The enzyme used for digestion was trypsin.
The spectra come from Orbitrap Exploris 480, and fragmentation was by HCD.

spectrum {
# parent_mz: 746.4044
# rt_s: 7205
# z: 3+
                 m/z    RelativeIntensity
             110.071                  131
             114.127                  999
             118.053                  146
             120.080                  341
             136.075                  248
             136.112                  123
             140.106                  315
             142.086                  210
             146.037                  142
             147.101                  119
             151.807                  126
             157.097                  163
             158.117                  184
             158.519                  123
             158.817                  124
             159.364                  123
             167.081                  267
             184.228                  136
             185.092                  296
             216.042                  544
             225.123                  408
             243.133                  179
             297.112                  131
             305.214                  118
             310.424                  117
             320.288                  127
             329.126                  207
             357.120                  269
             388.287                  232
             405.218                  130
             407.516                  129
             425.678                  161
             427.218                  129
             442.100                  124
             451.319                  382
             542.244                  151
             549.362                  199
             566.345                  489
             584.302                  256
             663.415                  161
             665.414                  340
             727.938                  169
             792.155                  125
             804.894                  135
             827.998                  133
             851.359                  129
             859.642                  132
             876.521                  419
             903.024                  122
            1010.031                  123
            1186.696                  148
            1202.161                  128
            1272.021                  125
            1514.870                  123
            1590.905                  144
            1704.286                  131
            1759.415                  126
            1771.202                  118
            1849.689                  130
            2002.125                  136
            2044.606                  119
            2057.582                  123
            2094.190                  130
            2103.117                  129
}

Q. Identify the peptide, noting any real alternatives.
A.
* (+42.01)-SLY(+79.97)PSLEDLK(+304.21)VDK(+304.21) [95%]

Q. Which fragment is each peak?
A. Imm-Y(ph) = 216.04, y2 = 566.35, y10++ = 876.52, b2-H2O = 225.12, y1 = 451.32, y3 = 665.41, Imm-Y = 136.08, y4++ = 549.36, b2 = 243.13, y7++ = 727.94, y6++ = 663.42, int PSLED = 542.24, y9++ = 828.00, int PSLE = 427.22, intact tag = 305.21